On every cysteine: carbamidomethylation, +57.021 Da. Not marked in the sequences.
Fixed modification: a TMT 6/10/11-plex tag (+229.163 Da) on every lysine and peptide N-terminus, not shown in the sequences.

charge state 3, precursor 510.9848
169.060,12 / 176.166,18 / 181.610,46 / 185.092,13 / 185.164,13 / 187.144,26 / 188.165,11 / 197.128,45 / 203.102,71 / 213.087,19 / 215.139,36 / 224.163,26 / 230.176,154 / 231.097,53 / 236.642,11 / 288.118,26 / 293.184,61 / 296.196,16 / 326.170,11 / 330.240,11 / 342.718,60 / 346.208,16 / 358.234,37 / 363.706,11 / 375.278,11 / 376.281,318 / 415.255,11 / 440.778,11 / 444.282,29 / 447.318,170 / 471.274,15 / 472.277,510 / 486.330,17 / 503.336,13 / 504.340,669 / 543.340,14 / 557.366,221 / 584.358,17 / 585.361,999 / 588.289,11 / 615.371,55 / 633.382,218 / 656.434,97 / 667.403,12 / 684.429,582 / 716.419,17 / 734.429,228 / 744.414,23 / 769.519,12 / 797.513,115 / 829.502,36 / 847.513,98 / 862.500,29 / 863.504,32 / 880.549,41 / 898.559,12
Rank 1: GANLVLTEGAK [99%]
PTMs: only the fixed ones
Theoretical neutral mass: 1529.9183 Da
Mass error: +9.3 ppm
Intensity explained: 83%
Bonds covered: 9 of 10
Neutral mass: 1529.933 Da
Identified fragments:
169.060,12 = ? / 176.166,18 = ? / 181.610,46 = ? / 185.092,13 = ? / 185.164,13 = ? / 187.144,26 = ? / 188.165,11 = ? / 197.128,45 = ? / 203.102,71 = ? / 213.087,19 = ? / 215.139,36 = ? / 224.163,26 = y2++ / 230.176,154 = ? / 231.097,53 = ? / 236.642,11 = ? / 288.118,26 = ? / 293.184,61 = ? / 296.196,16 = ? / 326.170,11 = ? / 330.240,11 = a2 / 342.718,60 = ? / 346.208,16 = ? / 358.234,37 = b2 / 363.706,11 = ? / 375.278,11 = ? / 376.281,318 = y1 / 415.255,11 = y6-H2O++ / 440.778,11 = ? / 444.282,29 = a3 / 447.318,170 = y2 / 471.274,15 = ? / 472.277,510 = b3 / 486.330,17 = y3-H2O / 503.336,13 = ? / 504.340,669 = y3 / 543.340,14 = ? / 557.366,221 = a4 / 584.358,17 = ? / 585.361,999 = b4 / 588.289,11 = ? / 615.371,55 = y4-H2O / 633.382,218 = y4 / 656.434,97 = a5 / 667.403,12 = b5-NH3 / 684.429,582 = b5 / 716.419,17 = y5-H2O / 734.429,228 = y5 / 744.414,23 = ? / 769.519,12 = a6 / 797.513,115 = b6 / 829.502,36 = y6-H2O / 847.513,98 = y6 / 862.500,29 = ? / 863.504,32 = ? / 880.549,41 = b7-H2O / 898.559,12 = b7

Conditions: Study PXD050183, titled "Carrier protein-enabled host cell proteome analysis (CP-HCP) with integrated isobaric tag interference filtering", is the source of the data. Organism: Escherichia coli. Sample conditions: strain: DH5-alpha; material: cell lysate digest; medium: LB broth. enzyme=trypsin. MS instrument: Orbitrap Fusion | fragmentation: HCD.